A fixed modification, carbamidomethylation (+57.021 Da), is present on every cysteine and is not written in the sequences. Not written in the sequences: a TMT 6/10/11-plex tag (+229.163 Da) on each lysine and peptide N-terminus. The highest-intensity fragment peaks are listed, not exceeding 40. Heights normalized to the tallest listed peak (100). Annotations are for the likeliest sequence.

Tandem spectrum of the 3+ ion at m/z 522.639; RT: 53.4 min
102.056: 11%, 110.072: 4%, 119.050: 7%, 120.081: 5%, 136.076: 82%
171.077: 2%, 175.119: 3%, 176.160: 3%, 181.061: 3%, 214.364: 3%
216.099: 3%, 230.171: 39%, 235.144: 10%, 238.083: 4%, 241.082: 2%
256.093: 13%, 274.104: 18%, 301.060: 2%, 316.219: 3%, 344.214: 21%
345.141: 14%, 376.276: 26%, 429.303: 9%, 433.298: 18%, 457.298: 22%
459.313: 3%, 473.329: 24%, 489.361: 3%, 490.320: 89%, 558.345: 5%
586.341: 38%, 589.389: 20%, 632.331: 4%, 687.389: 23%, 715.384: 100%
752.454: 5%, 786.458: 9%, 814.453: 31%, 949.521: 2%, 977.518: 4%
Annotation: 102.06 = imm E, 136.08 = imm Y, 230.17 = tag ion, 316.22 = a1, 344.21 = b1, 376.28 = y1, 429.30 = a2, 433.30 = y2, 457.30 = b2, 490.32 = y3, 558.35 = a3, 586.34 = b3, 589.39 = y4, 687.39 = a4, 715.38 = b4, 752.45 = y5, 786.46 = a5, 814.45 = b5, 949.52 = a6, 977.52 = b6
Best match: NIEEVYVGGK
Est. probability: 99%
Bond coverage: 9 of 9; Protein match: Guanine deaminase (Gda, Q9R111); Organism: Mus musculus; Observed mass: 1564.895 Da; Order not fixed by the main ion series: none

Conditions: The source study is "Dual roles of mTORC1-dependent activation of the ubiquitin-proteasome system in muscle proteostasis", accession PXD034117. The sample derives from Mus musculus. Protein digestion was performed with trypsin. MS/MS acquired on Q Exactive HF.